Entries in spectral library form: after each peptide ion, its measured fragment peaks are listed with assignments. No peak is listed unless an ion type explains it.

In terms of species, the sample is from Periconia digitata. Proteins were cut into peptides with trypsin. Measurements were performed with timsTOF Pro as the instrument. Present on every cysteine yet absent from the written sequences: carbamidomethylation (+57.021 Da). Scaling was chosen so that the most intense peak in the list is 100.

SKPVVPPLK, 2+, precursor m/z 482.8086
294.179 1 int VPP
357.244 2 y3
393.248 1 int PVVP
454.298 29 y4
553.370 6 y5
652.436 9 y6
749.488 100 y7
Probability: 99%

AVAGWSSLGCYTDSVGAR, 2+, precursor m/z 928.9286
303.171 2 y3
457.250 4 a5
485.246 6 b5
544.285 2 a6
572.279 3 b6
604.297 1 y6
641.299 2 b7-18
659.318 2 b7
744.401 1 a8
754.383 7 b8-18
772.391 5 b8
829.416 3 b9
868.415 5 y8
989.443 1 b10
1028.441 3 y9
1085.462 21 y10
1198.551 6 y11
1285.576 7 y12
1372.618 7 y13
1558.697 7 y14
1615.714 9 y15
1686.748 20 y16
1856.852 100 precursor
Probability: 99%